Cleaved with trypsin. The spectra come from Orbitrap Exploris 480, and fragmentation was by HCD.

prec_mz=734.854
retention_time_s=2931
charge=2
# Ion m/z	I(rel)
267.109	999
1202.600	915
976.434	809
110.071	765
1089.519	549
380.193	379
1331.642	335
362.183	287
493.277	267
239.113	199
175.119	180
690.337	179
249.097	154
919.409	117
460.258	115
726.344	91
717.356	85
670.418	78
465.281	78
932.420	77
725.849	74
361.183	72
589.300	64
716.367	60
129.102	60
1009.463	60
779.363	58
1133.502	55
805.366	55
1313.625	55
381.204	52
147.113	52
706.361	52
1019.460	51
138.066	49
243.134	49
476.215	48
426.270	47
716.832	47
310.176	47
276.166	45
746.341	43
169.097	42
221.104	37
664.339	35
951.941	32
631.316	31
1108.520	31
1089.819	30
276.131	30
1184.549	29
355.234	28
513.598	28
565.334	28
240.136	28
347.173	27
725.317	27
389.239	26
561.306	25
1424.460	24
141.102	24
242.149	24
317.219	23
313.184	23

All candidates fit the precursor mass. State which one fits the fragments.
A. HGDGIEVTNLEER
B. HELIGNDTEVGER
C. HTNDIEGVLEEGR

The answer is HELIGNDTEVGER, option B. For the b and y ions, the match counts are 2 for A, 18 for B and 5 for C.

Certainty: 0.99
Assigned peaks:
110.071 → imm H
175.119 → y1
239.113 → a2
243.134 → internal-EL
249.097 → b2-H2O
267.109 → b2
361.183 → y3
362.183 → b3-H2O
380.193 → b3
460.258 → y4
465.281 → a4
493.277 → b4
589.300 → y5
664.339 → b6
690.337 → y6
725.849 → precursor-H2O++
726.344 → precursor-NH3++
779.363 → b7
805.366 → y7
919.409 → y8
976.434 → y9
1009.463 → b9
1089.519 → y10
1108.520 → b10
1202.600 → y11
1313.625 → y12-H2O
1331.642 → y12